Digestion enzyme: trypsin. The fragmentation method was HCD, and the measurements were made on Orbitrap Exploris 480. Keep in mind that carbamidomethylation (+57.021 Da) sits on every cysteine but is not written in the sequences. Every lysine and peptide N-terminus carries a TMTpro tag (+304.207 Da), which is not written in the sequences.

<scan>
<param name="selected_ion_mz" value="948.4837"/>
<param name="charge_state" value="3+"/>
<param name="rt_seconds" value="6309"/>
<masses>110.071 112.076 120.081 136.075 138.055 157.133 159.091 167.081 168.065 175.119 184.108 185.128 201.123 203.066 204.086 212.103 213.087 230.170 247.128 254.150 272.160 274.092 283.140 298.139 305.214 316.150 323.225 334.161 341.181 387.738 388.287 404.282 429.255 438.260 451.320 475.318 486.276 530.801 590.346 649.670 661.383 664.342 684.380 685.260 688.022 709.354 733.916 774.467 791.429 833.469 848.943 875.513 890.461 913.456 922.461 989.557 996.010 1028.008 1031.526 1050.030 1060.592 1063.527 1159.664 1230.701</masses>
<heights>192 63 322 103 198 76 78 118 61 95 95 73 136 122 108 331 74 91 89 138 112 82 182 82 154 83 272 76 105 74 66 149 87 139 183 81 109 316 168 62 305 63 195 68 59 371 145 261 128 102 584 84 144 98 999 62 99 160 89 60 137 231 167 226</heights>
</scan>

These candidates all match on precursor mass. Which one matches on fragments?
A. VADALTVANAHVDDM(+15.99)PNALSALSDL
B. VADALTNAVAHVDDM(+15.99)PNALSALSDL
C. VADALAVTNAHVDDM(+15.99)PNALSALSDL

B fits best. In terms of matched b and y ions, the counts are 17 for A, 19 for B and 16 for C.

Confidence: strong
Ions assigned: 110.071 -> Imm-H, 157.133 -> AL-CO internal, 184.108 -> PN-CO internal, 185.128 -> AL internal, 201.123 -> LS internal, 203.066 -> SD internal, 212.103 -> PN internal, 247.128 -> y2, 254.150 -> ALS-H2O internal, 272.160 -> ALS internal, 283.140 -> PNA internal, 305.214 -> tag ion, 316.150 -> y3-H2O, 334.161 -> y3, 404.282 -> b1, 475.318 -> b2, 590.346 -> b3, 661.383 -> b4, 684.380 -> b11 2+, 733.916 -> b12 2+, 774.467 -> b5, 791.429 -> b13 2+, 848.943 -> b14 2+, 875.513 -> b6, 913.456 -> b15-H2O 2+, 922.461 -> b15 2+, 989.557 -> b7, 1028.008 -> b17 2+, 1060.592 -> b8, 1063.527 -> b18 2+, 1159.664 -> b9, 1230.701 -> b10